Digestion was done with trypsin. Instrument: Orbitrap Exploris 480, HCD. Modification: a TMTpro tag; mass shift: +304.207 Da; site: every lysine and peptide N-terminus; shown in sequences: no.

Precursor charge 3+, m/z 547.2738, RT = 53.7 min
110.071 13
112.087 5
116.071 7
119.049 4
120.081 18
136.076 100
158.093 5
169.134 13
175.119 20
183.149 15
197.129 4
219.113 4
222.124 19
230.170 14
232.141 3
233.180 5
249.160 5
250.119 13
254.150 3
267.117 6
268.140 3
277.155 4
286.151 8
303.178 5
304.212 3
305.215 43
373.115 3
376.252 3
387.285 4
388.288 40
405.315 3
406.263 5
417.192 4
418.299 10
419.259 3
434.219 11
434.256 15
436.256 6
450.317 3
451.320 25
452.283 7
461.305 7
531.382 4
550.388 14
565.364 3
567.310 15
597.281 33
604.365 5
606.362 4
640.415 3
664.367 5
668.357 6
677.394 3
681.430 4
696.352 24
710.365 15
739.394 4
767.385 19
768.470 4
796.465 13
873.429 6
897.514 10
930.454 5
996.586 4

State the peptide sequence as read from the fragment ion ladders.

The precursor sits at m/z 547.2738 with charge 3+, so the neutral mass is 1638.800 Da.

y series, reading in from the C-terminus, initial value water plus a proton (19.018):
y1 175.119: +156.101 = R
y2 303.178: +128.059 = Q
y3 434.219: +131.041 = M
y4 597.281: +163.062 = Y
y5 710.365: +113.084 = L/I
y6 873.429: +163.064 = Y
Final y -> MH+: 766.38 = an unassigned stretch

b ions: N-terminus first, starting mass one proton (1.007):
b1 452.283: +451.276 = F with the terminal +304.21
b2 567.310: +115.027 = D
b3 696.352: +129.042 = E
b4 767.385: +71.033 = A
b5 930.454: +163.069 = Y

The matched peptide reads FDEAYIYMQR and has a calculated mass of 1638.804 Da. The ladders do not distinguish L from I.

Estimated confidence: very strong, 99%
Peaks accounted for: {"imm. R-NH3": 112.087, "imm. F": 120.081, "imm. Y": 136.076, "y1-NH3": 158.093, "y1": 175.119, "internal YI-CO": 249.160, "internal YI": 277.155, "y2-NH3": 286.151, "y2": 303.178, "tag ion": 305.215, "y3-NH3": 417.192, "y3": 434.219, "b1": 452.283, "b2": 567.310, "y4": 597.281, "a3": 668.357, "b3": 696.352, "y5": 710.365, "a4": 739.394, "b4": 767.385, "y6": 873.429, "b5": 930.454}